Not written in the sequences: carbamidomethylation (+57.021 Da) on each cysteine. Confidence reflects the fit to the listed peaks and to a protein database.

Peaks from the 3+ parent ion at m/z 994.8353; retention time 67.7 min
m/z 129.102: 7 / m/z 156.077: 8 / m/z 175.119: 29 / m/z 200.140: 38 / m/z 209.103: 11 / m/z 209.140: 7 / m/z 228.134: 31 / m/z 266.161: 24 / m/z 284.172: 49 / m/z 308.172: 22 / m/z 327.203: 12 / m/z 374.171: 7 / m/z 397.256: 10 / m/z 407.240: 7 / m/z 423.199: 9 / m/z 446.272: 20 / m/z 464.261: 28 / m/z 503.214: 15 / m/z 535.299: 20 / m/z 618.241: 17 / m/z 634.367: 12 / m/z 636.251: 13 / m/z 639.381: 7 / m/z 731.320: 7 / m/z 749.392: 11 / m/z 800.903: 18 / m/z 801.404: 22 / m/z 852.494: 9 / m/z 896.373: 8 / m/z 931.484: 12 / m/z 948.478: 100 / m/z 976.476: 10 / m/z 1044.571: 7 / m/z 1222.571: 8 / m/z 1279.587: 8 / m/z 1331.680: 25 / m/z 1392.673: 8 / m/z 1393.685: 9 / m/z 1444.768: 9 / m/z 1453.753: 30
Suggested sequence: KVVHAVDGTAEN(+0.98)GIHPLSSSEVDELIHK, tentative, 55%; alternatively KVVHAVDGTAENGIHPLSSSEVDELIHK isolated at M+1, speculative, 5%; alternatively something unlisted, tentative, 40%
Either deamidation, or the instrument picked a heavier isotope.
Observed mass: 2981.484 Da
Interpreted peaks, taking the likeliest candidate:
m/z 129.102: y1-H2O+
m/z 266.161: y2-H2O+
m/z 284.172: y2+
m/z 308.172: internal VHA
m/z 397.256: y3+
m/z 407.240: internal VVHA
m/z 423.199: internal HAVD
m/z 639.381: y5+
m/z 948.478: b19-H2O++
m/z 1453.753: y13+

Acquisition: Sample source (organism): Homo sapiens. Experimental condition: clinical group: histologically normal; time: fetal; material: brain; extract: basic reversed-phase peptide fractionation; method: basic reversed-phase fractionation, LTQ Orbitrap Elite; fraction: 13. Fragmentation | HCD.